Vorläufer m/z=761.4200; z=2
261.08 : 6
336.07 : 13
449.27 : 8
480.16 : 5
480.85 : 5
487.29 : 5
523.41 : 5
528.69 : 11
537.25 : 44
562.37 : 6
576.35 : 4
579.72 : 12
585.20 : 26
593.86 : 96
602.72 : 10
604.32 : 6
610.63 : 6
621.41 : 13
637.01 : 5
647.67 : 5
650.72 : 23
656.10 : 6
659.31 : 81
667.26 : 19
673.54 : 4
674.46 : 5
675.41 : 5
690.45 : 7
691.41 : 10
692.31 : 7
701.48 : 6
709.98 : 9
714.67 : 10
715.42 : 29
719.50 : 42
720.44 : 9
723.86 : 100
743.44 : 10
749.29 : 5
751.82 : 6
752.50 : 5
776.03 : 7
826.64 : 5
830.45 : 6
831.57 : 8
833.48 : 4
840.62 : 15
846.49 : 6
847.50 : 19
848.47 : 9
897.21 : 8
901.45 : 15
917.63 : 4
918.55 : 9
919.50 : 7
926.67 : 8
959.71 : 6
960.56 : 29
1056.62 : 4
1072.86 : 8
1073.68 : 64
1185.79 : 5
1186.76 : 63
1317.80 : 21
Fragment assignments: 336.07 -> y3 +MEG, 449.27 -> y4 +L, 562.37 -> y5 +L, 675.41 -> y6 +L, 901.45 -> y8 +PE, 621.41 -> b5, 847.50 -> b7 +PE, 960.56 -> b8 +L, 1073.68 -> b9 +L, 537.25 -> b9 2+, 1186.76 -> b10 +L, 593.86 -> b10 2+, 1317.80 -> b11 +M, 659.31 -> b11 2+, 723.86 -> b12 2+ +E, 604.32 -> b5-NH3, 701.48 -> b6-NH3, 830.45 -> b7-NH3, 1056.62 -> b9-NH3, 690.45 -> a6, 752.50 -> precursor-H2O 2+, 848.47 -> b7 isotope
Possible peptides: {"R[+10.0083]LLNNPELLLMEG": 0.99}
PTMs: a heavy SILAC label on R1; Elemental formula: C60[13C]6H114N14[15N]4O20S; Monoisotopic mass: 1520.8260 Da; Matched intensity: 61%; Bonds covered: 7 of 12; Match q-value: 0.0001; Neutral mass: 1520.825 Da; Residues the ladder does not order: R1-N5, P6-E7

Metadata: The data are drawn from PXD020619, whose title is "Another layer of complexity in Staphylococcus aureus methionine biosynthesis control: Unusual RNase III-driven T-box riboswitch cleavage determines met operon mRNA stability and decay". Organism of origin: Staphylococcus aureus subsp. aureus str. Newman. The digest was prepared with trypsin. MS/MS fragmentation: CID. Fragment masses are of low resolution, good to about 0.5 m/z.